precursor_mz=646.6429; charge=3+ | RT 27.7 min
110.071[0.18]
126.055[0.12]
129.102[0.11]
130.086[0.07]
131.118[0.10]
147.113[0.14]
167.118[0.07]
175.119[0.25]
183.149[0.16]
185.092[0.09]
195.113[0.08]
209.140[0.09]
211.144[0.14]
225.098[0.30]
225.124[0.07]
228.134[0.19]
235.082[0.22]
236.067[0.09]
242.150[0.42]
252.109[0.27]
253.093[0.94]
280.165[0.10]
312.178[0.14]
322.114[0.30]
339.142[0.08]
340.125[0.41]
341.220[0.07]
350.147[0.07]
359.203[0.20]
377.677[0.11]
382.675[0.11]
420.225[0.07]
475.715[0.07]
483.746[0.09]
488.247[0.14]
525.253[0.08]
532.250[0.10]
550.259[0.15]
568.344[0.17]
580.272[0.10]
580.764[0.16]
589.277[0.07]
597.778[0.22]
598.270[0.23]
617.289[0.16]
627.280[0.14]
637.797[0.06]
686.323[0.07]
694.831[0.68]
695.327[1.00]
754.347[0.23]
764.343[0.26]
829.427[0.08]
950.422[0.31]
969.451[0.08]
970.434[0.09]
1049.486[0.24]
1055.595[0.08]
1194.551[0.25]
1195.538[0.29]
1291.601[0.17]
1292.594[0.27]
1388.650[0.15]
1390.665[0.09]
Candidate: N[+0.9840]HSPLPPPQTNHEEPSR - very strong
Modifications: deamidation on N1
Formula: C82H124N26O29
Monoisotopic mass: 1936.9028 Da
Share of listed intensity explained: 60%
Bond coverage: 10 of 16
Matched peaks: 175.119 is y_1, 359.203 is y_3, 488.247 is y_4, 617.289 is y_5, 754.347 is y_6, 377.677 is y_6(2+), 1194.551 is y_10, 597.778 is y_10(2+), 1291.601 is y_11, 1388.650 is y_12, 694.831 is y_12(2+), 253.093 is b_2, 340.125 is b_3, 550.259 is b_5, 637.797 is y_11-NH3(2+), 686.323 is y_12-NH3(2+), 235.082 is b_2-H2O, 236.067 is b_2-NH3, 322.114 is b_3-H2O, 532.250 is b_5-H2O, 225.098 is a_2, 167.118 is int(PP-CO), 183.149 is int(PL-CO), 185.092 is int(SP), 195.113 is int(PP), 211.144 is int(PL), 252.109 is int(NH), 420.225 is int(PPPQ), 110.071 is immonium H, 695.327 is y_12(2+) M+1

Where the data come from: The origin of the sample is Homo sapiens. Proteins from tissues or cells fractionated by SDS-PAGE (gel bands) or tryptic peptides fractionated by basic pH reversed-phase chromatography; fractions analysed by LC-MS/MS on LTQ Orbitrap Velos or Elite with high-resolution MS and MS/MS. The protease used was trypsin. The fragments were produced by HCD.